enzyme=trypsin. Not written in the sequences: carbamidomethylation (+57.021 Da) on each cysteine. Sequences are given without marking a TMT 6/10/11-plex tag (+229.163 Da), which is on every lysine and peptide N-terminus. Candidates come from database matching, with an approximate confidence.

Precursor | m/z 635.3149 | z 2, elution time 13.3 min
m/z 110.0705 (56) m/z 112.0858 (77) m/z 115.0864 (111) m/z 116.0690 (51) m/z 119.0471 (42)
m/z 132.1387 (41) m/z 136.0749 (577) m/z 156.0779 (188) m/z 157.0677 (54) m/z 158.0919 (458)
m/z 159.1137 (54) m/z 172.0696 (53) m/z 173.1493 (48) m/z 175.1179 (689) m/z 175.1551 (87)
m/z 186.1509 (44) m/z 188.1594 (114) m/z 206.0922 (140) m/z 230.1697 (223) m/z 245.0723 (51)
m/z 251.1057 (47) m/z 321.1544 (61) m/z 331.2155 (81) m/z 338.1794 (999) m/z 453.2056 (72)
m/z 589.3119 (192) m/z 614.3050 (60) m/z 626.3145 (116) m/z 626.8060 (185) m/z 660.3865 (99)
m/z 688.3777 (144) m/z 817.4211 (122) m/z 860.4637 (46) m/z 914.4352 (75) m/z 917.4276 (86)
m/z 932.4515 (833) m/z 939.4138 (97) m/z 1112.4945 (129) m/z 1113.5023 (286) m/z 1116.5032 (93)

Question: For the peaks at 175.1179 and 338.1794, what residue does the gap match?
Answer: Here the gap is 163.0615, a match for tyrosine (Y) with its residue mass of 163.0633.

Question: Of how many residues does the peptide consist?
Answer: Peptide length = 9 residues.

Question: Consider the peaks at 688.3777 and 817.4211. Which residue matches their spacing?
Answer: Difference 129.0434, in line with glutamate (E) (residue mass 129.0426).

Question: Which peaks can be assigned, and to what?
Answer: 112.0858 imm. R-NH3, 136.0749 imm. Y, 158.0919 y1-NH3, 172.0696 int. NG, 175.1179 y1, 230.1697 whole tag, 321.1544 y2-NH3, 331.2155 b1, 338.1794 y2, 453.2056 y3, 589.3119 b4, 626.3145 prec-H2O++, 626.8060 prec-NH3++, 660.3865 a5, 688.3777 b5, 817.4211 b6, 914.4352 b7-H2O, 932.4515 b7, 939.4138 y8

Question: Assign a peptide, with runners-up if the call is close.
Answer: TNGSVEDYR
Reliability: 99%
Competing matches: none found

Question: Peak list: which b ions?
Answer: b1, b4, b5, b6 and b7.

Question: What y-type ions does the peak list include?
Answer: y1, y2, y3 and y8.